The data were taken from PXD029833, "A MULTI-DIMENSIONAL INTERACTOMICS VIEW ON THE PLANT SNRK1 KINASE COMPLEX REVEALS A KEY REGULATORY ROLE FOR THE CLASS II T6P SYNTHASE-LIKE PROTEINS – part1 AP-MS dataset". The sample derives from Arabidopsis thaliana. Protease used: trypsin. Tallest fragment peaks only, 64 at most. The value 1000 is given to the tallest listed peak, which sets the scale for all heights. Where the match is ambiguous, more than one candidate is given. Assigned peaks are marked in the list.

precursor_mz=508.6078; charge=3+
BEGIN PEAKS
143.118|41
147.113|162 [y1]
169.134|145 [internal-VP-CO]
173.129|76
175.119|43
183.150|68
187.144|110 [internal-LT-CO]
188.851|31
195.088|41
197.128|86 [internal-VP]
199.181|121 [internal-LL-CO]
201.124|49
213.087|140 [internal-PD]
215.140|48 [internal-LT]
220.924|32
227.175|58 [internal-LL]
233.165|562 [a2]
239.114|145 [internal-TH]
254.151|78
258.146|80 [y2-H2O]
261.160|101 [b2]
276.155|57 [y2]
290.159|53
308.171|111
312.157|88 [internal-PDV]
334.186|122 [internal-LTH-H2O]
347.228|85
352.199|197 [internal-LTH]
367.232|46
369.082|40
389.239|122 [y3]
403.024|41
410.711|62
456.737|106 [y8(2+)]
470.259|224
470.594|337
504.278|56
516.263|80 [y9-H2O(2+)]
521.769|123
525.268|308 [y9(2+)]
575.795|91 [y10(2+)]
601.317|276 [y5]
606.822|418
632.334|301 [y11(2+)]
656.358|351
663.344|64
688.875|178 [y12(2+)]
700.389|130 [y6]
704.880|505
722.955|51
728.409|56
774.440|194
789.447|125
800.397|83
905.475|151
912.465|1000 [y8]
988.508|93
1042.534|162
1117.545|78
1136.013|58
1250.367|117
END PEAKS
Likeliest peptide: FLLTHPDVPDIEK - 99%
Elemental formula: C71H110N16O21; Share of listed intensity explained: 54%; Bonds covered: 10 of 12; Protein: 26S proteasome non-ATPase regulatory subunit 6 homolog (RPN7, Q93Y35); Residues: 20-32; Order taken from the database: P6-D7, P9-D10